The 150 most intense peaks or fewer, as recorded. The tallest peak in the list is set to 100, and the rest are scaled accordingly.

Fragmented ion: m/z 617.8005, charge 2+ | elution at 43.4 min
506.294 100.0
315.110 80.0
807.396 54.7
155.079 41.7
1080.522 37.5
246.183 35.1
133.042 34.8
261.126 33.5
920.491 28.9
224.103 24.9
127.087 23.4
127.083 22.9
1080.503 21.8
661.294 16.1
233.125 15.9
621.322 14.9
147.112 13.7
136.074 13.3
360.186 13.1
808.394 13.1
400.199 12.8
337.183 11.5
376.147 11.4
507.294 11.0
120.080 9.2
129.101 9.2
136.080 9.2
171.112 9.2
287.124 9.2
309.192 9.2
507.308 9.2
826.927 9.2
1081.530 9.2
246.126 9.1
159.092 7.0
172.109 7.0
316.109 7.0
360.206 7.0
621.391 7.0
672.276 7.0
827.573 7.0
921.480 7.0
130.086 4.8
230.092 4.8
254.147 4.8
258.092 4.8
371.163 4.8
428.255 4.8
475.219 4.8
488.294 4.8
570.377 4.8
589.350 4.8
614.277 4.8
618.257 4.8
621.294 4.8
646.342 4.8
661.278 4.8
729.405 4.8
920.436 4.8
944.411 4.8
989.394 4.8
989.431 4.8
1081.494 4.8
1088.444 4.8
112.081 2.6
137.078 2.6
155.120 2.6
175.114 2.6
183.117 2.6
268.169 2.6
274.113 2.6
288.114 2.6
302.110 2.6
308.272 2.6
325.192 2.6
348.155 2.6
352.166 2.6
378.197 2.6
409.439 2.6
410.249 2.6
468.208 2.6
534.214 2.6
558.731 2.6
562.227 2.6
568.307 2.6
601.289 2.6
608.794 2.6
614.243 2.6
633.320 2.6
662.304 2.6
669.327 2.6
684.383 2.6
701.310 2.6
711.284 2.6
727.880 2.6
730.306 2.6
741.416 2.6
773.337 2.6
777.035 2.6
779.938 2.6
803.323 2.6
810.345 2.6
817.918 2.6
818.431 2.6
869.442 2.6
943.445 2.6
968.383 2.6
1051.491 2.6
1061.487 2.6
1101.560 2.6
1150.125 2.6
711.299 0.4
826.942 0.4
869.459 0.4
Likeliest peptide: GPC(+57.02)IWDPYVK (99%)
Mods: carbamidomethylation on C3
Elemental formula: C58H83N13O15S
Precursor error: +1.0 ppm
Matched intensity: 64%
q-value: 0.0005
Fragment assignments: 127.087 -> a2, 129.101 -> y1-H2O, 130.086 -> y1-NH3, 133.042 -> Imm-C(cam), 136.074 -> Imm-Y, 137.078 -> Imm-Y 13C, 147.112 -> y1, 155.079 -> b2, 159.092 -> Imm-W, 230.092 -> int PC(+57.02)-CO, 233.125 -> int PY-CO, 246.183 -> y2, 258.092 -> int PC(+57.02), 261.126 -> int PY, 274.113 -> int WD-CO, 287.124 -> a3, 302.110 -> int WD, 315.110 -> b3, 316.109 -> b3 13C, 360.186 -> int PYV, 376.147 -> int DPY, 475.219 -> int DPYV, 506.294 -> y4, 507.294 -> y4 13C, 562.227 -> int WDPY, 608.794 -> prec-H2O++, 614.277 -> b5, 621.322 -> y5, 672.276 -> int PC(+57.02)IWD, 711.284 -> b6-H2O, 807.396 -> y6, 808.394 -> y6 13C, 920.491 -> y7, 921.480 -> y7 13C, 989.431 -> b8, 1080.522 -> y8, 1081.530 -> y8 13C, 1088.444 -> b9

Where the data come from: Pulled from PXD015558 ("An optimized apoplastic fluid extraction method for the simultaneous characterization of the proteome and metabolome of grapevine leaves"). Sample source (organism): Vitis vinifera. Protein digestion was performed with trypsin. The measurements were made on TripleTOF 6600.